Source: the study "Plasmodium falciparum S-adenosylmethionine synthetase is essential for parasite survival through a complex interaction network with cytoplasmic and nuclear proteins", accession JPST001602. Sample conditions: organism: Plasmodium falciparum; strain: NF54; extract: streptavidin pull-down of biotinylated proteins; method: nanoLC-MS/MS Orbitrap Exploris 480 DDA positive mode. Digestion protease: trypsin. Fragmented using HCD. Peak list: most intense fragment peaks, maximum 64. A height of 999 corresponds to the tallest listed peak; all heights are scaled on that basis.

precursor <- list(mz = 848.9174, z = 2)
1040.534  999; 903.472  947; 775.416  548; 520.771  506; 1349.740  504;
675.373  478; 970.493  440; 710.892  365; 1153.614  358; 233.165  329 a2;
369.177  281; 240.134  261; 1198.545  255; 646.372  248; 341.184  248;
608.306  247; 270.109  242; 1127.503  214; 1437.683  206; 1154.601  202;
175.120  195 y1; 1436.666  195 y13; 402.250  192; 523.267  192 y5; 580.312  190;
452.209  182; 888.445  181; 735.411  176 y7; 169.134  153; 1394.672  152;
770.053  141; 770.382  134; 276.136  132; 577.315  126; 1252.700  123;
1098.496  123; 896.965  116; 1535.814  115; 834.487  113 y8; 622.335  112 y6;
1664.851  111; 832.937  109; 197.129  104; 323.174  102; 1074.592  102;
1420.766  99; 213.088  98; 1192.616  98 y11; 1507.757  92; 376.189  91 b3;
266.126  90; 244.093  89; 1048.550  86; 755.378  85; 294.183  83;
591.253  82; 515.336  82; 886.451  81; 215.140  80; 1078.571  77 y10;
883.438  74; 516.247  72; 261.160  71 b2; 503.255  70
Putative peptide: FIDENDEVLVSGFGR (0.90)
Mods: none | Formula: C75H113N19O26 | Calculated mass: 1695.8104 Da | Intensity explained: 13% | Bonds covered: 9 of 14 | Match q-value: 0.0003 | Measured neutral mass: 1695.820 Da